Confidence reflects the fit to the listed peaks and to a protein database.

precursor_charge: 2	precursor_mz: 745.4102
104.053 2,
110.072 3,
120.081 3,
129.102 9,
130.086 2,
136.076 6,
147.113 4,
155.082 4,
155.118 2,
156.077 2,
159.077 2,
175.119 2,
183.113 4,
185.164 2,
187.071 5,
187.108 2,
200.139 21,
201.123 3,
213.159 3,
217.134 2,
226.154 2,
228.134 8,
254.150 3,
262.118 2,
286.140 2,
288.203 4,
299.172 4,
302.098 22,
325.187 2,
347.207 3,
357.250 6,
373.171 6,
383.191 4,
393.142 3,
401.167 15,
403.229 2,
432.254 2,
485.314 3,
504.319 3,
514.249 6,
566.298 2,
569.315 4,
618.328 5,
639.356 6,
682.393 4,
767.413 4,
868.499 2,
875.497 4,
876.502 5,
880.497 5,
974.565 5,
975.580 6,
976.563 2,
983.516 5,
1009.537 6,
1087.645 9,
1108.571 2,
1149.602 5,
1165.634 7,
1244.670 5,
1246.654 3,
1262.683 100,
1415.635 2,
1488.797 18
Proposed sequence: NLPGVELQHVDRL (almost certain)
Mods: none
Molecular formula: C65H108N20O20
Monoisotopic mass: 1488.8049 Da
Precursor mass error: +0.7 ppm
Bonds covered: 8 of 12
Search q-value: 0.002
Cleavage: one end was not made by the enzyme
Fragment matches: 288.203 [y_2]; 403.229 [y_3]; 639.356 [y_5]; 767.413 [y_6]; 880.497 [y_7]; 1009.537 [y_8]; 1165.634 [y_10]; 1262.683 [y_11]; 228.134 [b_2]; 325.187 [b_3]; 1244.670 [y_11-H2O]; 200.139 [a_2]; 155.082 [int(PG)]; 254.150 [int(PGV)]; 286.140 [int(GVE)]; 383.191 [int(PGVE)]; 110.072 [immonium H]

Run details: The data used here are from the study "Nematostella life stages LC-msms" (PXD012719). Sample organism: Nematostella vectensis. The enzyme used for digestion was trypsin. MS instrument: Q Exactive. These are deconvoluted peaks, so an ion of higher charge, the precursor included, can appear at its 1+ m/z.